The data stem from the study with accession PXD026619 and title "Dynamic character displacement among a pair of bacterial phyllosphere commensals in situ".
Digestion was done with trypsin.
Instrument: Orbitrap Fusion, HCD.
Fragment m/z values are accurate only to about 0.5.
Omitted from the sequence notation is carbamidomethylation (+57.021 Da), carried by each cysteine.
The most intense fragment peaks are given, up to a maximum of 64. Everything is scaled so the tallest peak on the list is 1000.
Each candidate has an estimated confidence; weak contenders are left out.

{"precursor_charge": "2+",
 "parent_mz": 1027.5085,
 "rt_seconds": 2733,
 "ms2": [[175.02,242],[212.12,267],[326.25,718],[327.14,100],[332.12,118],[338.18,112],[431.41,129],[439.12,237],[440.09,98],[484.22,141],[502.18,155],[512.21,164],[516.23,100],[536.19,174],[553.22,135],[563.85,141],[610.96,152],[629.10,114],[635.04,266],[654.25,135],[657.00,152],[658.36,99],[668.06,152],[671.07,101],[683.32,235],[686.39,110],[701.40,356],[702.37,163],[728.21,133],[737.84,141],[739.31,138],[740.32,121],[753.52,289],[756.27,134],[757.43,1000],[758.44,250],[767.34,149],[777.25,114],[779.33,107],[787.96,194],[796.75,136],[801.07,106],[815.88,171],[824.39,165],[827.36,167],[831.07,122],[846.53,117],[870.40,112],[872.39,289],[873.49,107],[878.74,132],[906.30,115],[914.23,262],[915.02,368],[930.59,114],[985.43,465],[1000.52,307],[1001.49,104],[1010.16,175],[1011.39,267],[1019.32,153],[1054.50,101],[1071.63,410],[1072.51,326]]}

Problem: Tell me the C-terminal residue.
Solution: The residue is arginine (R).

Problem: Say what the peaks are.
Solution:
175.02: y(1) +R
431.41: y(4) +NAA
757.43: y(7) +PTQ
872.39: y(8) +D
1000.52: y(10) +GA
1071.63: y(11) +A
914.23: y(18) 2+
439.12: b(4)
553.22: b(5) +N
1054.50: b(10)
536.19: b(5)-NH3
758.44: y(7) iso1
873.49: y(8) iso1
1001.49: y(10) iso1
1072.51: y(11) iso1

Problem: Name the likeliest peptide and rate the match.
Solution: LNPNNPYAVAGADPTQNAAR
Probability correct: 0.99
Runners-up: none in contention

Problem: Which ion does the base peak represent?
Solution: The ion at m/z 757.43 is y(7), corresponding to the last 7 residues (PTQNAAR), charge 1+.